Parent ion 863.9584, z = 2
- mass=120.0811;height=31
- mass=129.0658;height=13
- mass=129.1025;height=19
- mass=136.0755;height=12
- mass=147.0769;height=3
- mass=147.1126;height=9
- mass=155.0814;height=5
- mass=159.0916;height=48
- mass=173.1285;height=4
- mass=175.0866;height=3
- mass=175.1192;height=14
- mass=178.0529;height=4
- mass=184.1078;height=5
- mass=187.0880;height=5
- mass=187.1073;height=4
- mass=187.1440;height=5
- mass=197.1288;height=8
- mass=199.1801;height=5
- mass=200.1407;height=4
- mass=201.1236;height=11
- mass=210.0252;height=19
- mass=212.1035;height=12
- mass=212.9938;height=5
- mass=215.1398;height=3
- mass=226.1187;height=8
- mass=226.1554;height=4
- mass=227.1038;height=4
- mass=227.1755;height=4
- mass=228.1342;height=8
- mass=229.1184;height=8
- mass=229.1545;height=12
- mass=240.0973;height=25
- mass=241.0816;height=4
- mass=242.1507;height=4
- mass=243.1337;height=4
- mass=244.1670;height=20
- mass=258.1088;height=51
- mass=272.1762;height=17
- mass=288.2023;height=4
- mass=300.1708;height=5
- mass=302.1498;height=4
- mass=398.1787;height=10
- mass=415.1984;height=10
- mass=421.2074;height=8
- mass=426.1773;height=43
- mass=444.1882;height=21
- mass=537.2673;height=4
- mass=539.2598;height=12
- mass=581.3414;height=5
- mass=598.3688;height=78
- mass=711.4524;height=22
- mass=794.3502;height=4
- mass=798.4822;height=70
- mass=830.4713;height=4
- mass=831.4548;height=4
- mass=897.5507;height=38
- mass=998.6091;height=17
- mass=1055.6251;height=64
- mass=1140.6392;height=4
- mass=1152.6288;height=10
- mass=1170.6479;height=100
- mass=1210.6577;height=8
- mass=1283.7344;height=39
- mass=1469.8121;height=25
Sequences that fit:
  EQWLN[Deamidated]GTVSLPVNLR | 0.99
Elemental formula: C77H123N21O24; Calculated monoisotopic mass: 1725.9050 Da; Bond coverage: 11 of 14; Protein: Glutamyl aminopeptidase (ENPEP, Q07075); Precursor neutral mass: 1725.902 Da; Order taken from the database: E1-Q2, P11-N13
Peaks accounted for: 1170.6479: y_11 | 598.3688: y_5 | 798.4822: y_7 | 1055.6251: y_10 | 258.1088: b_2 | 159.0916: imm W | 426.1773: b_3-H2O | 1283.7344: y_12 | 897.5507: y_8 | 1469.8121: y_13 | 240.0973: b_2-H2O | 711.4524: y_6 | 444.1882: b_3 | 272.1762: WL-CO internal | 998.6091: y_9 | 175.1192: y_1 | 539.2598: b_4-H2O | 201.1236: TV internal | 415.1984: WLN[Deamidated] internal | 1152.6288: y_11-H2O | 197.1288: PV internal | 228.1342: NL internal | 229.1184: LN[Deamidated] internal | 300.1708: WL internal | 581.3414: y_5-NH3 | 200.1407: NL-CO internal | 187.1073: VS internal | 288.2023: y_2 | 173.1285: TV-CO internal | 241.0816: b_2-NH3

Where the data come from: Taxon: Homo sapiens. The sample: material: lung tissue; clinical group: lung adenocarcinoma tumor; method: nanoLC-MS/MS, Q Exactive Plus, data-dependent, label-free. Which fragmentation method? HCD.